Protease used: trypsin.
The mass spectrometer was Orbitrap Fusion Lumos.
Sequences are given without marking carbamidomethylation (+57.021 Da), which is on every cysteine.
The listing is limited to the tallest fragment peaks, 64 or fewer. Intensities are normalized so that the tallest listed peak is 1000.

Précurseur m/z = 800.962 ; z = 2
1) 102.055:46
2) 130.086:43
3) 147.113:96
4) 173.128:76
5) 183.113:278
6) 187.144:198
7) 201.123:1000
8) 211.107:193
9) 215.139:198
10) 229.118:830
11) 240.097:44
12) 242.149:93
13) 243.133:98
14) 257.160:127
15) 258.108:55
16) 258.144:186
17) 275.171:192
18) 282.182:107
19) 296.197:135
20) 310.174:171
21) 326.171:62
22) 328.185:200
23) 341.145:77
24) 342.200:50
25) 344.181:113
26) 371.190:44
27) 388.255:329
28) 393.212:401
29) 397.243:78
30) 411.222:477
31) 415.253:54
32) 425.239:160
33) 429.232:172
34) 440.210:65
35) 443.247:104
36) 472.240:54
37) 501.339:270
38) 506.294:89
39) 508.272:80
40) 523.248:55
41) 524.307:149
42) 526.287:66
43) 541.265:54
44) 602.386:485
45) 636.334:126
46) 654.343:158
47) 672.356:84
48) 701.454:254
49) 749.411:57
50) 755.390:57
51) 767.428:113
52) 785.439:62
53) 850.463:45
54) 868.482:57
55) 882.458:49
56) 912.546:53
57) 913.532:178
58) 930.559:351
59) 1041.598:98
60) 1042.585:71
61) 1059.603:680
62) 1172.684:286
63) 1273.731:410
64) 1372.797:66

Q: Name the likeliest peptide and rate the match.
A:
  EVVTLEQTVTLLQK 99%

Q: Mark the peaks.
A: 147.113: y1, 275.171: y2, 388.255: y3, 501.339: y4, 602.386: y5, 701.454: y6, 930.559: y8, 1059.603: y9, 1172.684: y10, 1273.731: y11, 1372.797: y12, 229.118: b2, 328.185: b3, 429.232: b4, 130.086: y1-17, 257.160: y2-18, 258.144: y2-17, 912.546: y8-18, 913.532: y8-17, 1041.598: y9-18, 1042.585: y9-17, 211.107: b2-18, 310.174: b3-18, 411.222: b4-18, 524.307: b5-18, 882.458: b8-18, 102.055: a1, 201.123: a2, 187.144: int TL-28, 215.139: int TL, 240.097: int EQ-18, 242.149: int LQ, 243.133: int LE, 258.108: int EQ, 326.171: int TLE-18, 344.181: int TLE, 371.190: int LEQ, 415.253: int TVTL, 443.247: int VTLE, 472.240: int TLEQ